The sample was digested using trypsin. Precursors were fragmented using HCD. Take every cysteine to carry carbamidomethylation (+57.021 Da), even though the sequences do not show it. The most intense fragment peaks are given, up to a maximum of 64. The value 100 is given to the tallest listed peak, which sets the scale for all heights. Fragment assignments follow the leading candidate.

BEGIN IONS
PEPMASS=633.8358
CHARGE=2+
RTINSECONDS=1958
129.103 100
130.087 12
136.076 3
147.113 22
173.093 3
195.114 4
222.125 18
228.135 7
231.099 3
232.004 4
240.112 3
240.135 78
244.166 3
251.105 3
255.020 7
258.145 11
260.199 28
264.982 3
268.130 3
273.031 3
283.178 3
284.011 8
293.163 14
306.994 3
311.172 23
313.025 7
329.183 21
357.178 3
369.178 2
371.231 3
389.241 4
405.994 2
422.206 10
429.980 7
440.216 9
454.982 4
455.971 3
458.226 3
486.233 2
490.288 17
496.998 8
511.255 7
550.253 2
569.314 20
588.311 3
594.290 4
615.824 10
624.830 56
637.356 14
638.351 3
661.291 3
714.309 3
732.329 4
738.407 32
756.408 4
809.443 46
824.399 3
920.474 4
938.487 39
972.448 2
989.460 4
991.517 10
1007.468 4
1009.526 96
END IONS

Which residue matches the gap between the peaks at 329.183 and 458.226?
It works out to 129.043, which fits glutamine (Q) with deamidation (residue mass 129.043).

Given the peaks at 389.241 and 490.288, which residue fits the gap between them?
Measured gap 101.047 versus residue mass 101.048: a match to threonine (T).

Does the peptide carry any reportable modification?
Yes, modified as follows: deamidation on Q4.

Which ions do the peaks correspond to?
mz,ion
129.10,y1-H2O
130.09,y1-NH3
147.11,y1
173.09,int AT
231.10,int TE
240.14,b2-H2O
258.15,b2
260.20,y2
311.17,b3-H2O
329.18,b3
371.23,y3-H2O
389.24,y3
440.22,b4-H2O
458.23,b4
490.29,y4
511.26,b5-H2O
569.31,y10 2+
624.83,parent-H2O 2+
637.36,y5
738.41,y6
809.44,y7
920.47,y8-H2O
938.49,y8
989.46,b9-H2O
991.52,y9-H2O
1007.47,b9
1009.53,y9

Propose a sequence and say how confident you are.
EKAQ(+0.98)ATFTEIK
Assignment confidence: 0.99

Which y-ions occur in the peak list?
y1, y2, y3, y4, y5, y6, y7, y8, y9 and y10.

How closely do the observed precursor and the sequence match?
Calc. m/z 633.8324, error +5.3 ppm.